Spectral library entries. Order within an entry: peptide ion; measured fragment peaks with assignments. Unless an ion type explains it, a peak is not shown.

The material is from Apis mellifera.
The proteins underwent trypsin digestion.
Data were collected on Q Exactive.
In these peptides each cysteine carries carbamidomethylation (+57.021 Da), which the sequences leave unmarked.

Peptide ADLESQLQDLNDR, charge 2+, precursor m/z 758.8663
- {1088.530, 1000} "y9"
- {873.441, 701} "y7"
- {517.273, 423} "y4"
- {632.298, 337} "y5"
- {175.119, 286} "y1"
- {1001.492, 233} "y8"
- {1217.575, 201} "y10"
- {984.477, 165} "y8-17"
- {300.155, 162} "b3"
- {243.134, 160} "int. LE"
- {743.330, 140} "y6-17"
- {404.188, 118} "y3"
- {216.097, 96} "int. SQ"
- {290.145, 88} "y2"
- {429.196, 78} "b4"
- {201.123, 78} "int. DL-28"
- {187.071, 73} "b2"
- {1199.553, 69} "y10-18"
- {229.118, 67} "int. DL"
- {215.138, 60} "int. LE-28"
- {983.483, 51} "y8-18"
- {358.161, 49} "int. DLE"
- {401.201, 39} "a4"
- {471.219, 39} "int. QDLN"
- {357.177, 38} "int. LQD"
- {329.182, 33} "int. SQL"
- {159.076, 29} "a2"
- {1070.520, 29} "y9-18"
- {615.271, 23} "y5-17"
- {516.228, 20} "b5"
- {626.277, 19} "b6-18"
- {282.144, 16} "b3-18"
- {340.151, 16} "int. DLE-18"
- {411.186, 15} "b4-18"
- {644.291, 15} "b6"
Assignment confidence: confident, 99%